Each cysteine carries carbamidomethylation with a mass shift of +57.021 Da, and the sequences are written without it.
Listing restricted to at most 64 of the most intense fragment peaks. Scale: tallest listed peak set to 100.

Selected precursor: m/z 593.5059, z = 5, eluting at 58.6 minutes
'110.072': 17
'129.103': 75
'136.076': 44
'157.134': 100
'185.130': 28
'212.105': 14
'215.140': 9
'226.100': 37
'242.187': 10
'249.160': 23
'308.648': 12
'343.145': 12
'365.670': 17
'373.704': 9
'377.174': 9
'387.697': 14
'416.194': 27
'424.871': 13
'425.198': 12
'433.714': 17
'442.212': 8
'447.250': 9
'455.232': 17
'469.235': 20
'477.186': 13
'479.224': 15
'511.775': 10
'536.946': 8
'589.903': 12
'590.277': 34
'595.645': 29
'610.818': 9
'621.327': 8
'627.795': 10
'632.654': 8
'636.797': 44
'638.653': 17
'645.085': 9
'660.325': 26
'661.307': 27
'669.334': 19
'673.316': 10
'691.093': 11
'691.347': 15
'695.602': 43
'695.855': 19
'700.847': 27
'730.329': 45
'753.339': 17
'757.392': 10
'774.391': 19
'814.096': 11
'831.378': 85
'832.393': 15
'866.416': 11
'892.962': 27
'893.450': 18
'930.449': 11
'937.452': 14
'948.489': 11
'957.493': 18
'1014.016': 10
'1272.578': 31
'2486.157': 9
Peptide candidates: {"ALSDHHIYLEGTLLKPNMVTGGHACTK": "confident, 99%"}
Theoretical neutral mass: 2962.4793 Da; Error: +4.6 ppm; Share of listed intensity explained: 72%; Organism: Pogona vitticeps; Precursor neutral mass: 2962.493 Da; Order not fixed by the main ion series: A1-L2, S3-H5, G11-T12, P16-M18, A24-K27
Labelled peaks: y4 = 479.22; y5^2 = 308.65; y6 = 673.32; y7 = 730.33; y7^2 = 365.67; y8 = 831.38; y8^2 = 416.19; y9 = 930.45; y12 = 1272.58; y12^2 = 636.80; y12^3 = 424.87; y13^2 = 700.85; y14^2 = 757.39; y17^2 = 892.96; y17^3 = 595.65; y18^2 = 957.49; y18^3 = 638.65; y19^2 = 1014.02; y22^3 = 814.10; b2 = 185.13; b6 = 661.31; b7 = 774.39; b7^2 = 387.70; b8 = 937.45; b8^2 = 469.24; b12^2 = 669.33; y1-18 = 129.10; y12-18^2 = 627.80; y18-18^2 = 948.49; b12-18^2 = 660.33; a2 = 157.13; prec-18^5 = 589.90; internal PN = 212.11; internal TL = 215.14; internal LK = 242.19; internal PNM = 343.15; internal PNMV = 442.21; internal SDHH = 477.19; immonium H = 110.07; immonium Y = 136.08

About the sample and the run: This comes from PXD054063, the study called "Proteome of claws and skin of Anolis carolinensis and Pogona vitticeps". Species listed for the study: Anolis carolinensis and Pogona vitticeps. Sample conditions: material: back skin. Enzymatic digestion was performed using trypsin. Tandem mass spectra were obtained on Orbitrap Exploris 480 by means of HCD fragmentation.